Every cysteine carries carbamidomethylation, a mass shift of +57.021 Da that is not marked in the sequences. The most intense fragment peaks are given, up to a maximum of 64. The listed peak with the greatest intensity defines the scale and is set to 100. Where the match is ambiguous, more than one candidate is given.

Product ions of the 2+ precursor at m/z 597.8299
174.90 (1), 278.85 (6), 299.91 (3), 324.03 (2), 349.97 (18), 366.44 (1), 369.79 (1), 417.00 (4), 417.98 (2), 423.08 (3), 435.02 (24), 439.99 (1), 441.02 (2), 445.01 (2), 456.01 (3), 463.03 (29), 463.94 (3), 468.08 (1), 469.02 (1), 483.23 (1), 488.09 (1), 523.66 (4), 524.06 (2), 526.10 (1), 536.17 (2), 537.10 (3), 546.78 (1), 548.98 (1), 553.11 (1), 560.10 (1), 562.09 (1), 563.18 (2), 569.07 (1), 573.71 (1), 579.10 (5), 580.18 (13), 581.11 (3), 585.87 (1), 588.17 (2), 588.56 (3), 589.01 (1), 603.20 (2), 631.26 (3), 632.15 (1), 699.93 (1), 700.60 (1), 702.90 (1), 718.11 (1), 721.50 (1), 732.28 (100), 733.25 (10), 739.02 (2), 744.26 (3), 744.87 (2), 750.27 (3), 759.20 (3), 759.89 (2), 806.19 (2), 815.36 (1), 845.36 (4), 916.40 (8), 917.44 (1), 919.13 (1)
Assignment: YDAIPVFITR
Posterior probability: 99%
Calculated monoisotopic mass: 1193.6445 Da; Error: +0.7 ppm; Matched intensity: 67%; Observed mass: 1193.645 Da
Ions assigned:
y6	732.28
b4	463.03
a4	435.02
b3	349.97
y6 M+1	733.25
y8	916.40
b2	278.85
y7	845.36
a6	631.26
y7 2+	423.08
b4 M+1	463.94
b4-H2O	445.01
y8 M+1	917.44

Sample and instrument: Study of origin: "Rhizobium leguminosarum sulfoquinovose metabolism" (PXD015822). This sample is of Rhizobium cf. leguminosarum origin. The sample: material: whole cell lysate; treatment: sulfoquinovose. Proteins were digested with trypsin. Acquisition details: instrument LTQ Orbitrap Elite, fragmentation CID. Fragments were measured at unit resolution, so match them within 0.5 m/z.